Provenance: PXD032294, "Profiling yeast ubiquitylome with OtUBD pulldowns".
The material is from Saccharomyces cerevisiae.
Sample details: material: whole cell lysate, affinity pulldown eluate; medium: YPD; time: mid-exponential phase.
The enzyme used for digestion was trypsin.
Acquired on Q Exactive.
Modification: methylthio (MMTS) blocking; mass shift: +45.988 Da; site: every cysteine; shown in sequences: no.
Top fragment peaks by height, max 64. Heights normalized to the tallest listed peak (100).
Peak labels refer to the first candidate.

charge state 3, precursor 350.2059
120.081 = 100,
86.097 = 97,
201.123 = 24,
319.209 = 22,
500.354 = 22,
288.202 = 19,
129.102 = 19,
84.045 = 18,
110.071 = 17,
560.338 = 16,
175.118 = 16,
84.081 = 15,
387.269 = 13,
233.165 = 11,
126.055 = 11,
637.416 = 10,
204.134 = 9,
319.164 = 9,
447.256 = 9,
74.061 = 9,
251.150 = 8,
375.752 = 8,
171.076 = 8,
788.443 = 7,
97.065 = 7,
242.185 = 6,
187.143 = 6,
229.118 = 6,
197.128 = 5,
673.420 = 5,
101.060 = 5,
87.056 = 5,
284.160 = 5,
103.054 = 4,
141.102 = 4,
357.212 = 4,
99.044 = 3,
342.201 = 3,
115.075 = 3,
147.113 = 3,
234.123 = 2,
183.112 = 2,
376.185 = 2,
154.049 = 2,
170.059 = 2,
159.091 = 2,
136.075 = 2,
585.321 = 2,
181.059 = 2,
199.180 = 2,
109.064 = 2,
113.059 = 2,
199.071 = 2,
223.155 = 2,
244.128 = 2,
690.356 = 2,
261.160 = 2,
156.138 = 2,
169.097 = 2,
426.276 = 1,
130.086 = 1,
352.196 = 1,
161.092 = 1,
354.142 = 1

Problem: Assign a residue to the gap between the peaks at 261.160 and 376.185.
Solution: Between the peaks lies a gap of 115.025, matching aspartate (D), for which the residue mass is 115.027.

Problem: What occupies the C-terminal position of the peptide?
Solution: It is lysine (K).

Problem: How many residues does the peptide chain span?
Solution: The peptide is 9 residues long.

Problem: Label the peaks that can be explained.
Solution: y1^2+ = 74.061, Imm-K-NH3 = 84.081, Imm-L/I = 86.097, Imm-F = 120.081, y1-H2O = 129.102, y1-NH3 = 130.086, y1 = 147.113, int LD-CO = 201.123, y2 = 204.134, int LD = 229.118, a2 = 233.165, int LK = 242.185, int KD = 244.128, b2 = 261.160, y3 = 319.164, int LDI = 342.201, b6-NH3^2+ = 357.212, b3 = 376.185, y4 = 447.256, y5 = 560.338, y6 = 673.420, y7 = 788.443

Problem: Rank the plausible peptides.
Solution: FLDILKDGK - very strong

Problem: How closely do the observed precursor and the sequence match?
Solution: Referenced to the computed m/z of 350.2061, the error is -0.5 ppm.

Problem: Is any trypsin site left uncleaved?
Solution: Yes; the enzyme missed 1, after K6.